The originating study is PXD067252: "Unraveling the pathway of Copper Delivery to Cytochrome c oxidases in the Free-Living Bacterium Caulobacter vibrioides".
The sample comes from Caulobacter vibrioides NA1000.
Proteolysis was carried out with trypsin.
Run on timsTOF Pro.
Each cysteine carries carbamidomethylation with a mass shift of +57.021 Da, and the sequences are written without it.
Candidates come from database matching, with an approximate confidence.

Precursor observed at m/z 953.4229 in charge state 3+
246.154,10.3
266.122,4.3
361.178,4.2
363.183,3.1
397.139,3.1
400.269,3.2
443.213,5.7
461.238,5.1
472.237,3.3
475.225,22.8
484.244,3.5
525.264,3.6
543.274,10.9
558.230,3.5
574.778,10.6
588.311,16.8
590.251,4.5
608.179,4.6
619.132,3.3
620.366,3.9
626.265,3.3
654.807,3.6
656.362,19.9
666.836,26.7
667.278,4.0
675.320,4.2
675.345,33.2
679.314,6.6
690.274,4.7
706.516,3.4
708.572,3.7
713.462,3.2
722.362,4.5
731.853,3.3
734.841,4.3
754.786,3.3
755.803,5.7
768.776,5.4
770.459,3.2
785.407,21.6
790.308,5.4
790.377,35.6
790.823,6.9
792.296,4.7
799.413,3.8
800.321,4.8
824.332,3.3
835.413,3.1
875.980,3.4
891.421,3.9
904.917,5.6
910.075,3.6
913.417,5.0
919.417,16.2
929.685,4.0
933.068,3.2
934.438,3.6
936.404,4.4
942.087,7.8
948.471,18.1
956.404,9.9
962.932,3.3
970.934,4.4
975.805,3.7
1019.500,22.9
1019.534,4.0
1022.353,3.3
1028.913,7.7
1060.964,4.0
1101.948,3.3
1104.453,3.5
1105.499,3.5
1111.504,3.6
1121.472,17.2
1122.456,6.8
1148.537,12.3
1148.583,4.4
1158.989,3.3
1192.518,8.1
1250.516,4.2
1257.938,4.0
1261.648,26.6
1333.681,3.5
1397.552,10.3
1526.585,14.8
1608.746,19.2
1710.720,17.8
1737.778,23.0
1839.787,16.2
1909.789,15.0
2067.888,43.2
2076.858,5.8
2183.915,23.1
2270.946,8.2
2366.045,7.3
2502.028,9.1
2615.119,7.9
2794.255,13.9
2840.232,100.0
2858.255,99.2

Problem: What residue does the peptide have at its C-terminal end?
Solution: Arginine (R)

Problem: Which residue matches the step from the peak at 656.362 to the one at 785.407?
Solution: The gap amounts to 129.045; the matching residue is glutamate (E) at residue mass 129.043.

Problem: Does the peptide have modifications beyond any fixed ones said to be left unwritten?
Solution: Affirmative: oxidation on M14.

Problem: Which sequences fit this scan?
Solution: DLKDALEYAELAEM(ox)ESDEDSLNDAR
Estimated probability: 0.99
Other contenders: none

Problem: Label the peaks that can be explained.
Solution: p 2858.255, y7 790.377, y6 675.345, b12++ 666.836, b11 1261.648, b19 2183.915, b15 1737.778, b9 1019.500, y4 475.225, b7 785.407, b6 656.362, b14 1608.746, b8 948.471, y15 1710.720, y10 1121.472, y5 588.311, y16 1839.787, y8 919.417, y13 1526.585, b10 1148.537, b5 543.274, b10++ 574.778, y2 246.154, y12 1397.552, y22 2502.028, b20 2270.946, b21++ 1192.518, y18-NH3++ 1028.913, b21-H2O 2366.045, internal ELAE 443.213, y14-H2O++ 790.308, y12-H2O++ 690.274, b13-H2O++ 722.362, y3 361.178, y11 1250.516, b5-H2O 525.264, y10-NH3 1104.453, b4 472.237, y19++ 1101.948, y13-H2O++ 754.786

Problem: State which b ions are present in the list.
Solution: b4, b5, b6, b7, b8, b9, b10, b11, b12, b14, b15, b19, b20 and b21.